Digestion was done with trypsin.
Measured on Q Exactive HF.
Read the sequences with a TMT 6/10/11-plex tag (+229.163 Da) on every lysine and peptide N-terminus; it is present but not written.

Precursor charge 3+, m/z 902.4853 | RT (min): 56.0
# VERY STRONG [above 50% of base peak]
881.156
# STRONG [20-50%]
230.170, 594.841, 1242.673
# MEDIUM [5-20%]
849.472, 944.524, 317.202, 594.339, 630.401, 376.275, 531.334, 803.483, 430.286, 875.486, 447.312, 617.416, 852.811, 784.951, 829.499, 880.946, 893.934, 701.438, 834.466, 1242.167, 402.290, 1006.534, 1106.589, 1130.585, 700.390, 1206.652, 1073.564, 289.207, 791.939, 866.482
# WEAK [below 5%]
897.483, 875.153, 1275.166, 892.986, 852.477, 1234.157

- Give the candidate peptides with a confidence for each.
  1. SITVAQDEGIRPNTTM(ox)EGLAK | almost certain

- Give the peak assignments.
  881.16: parent-CH4SO+++ | 230.17: cleaved tag | 944.52: b7 | 317.20: b1 | 630.40: b4 | 376.28: y1 | 531.33: b3 | 430.29: b2 | 875.49: y6-H2O | 447.31: y2 | 617.42: y4 | 829.50: b6 | 701.44: b5 | 402.29: a2 | 1130.59: b9 | 700.39: b11++ | 1073.56: b8 | 289.21: a1

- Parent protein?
  Acetyl-CoA acyltransferase 1 (ACAA1, A0A9L0RN67), residues 241 to 261.

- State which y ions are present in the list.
  y1, y2 and y4.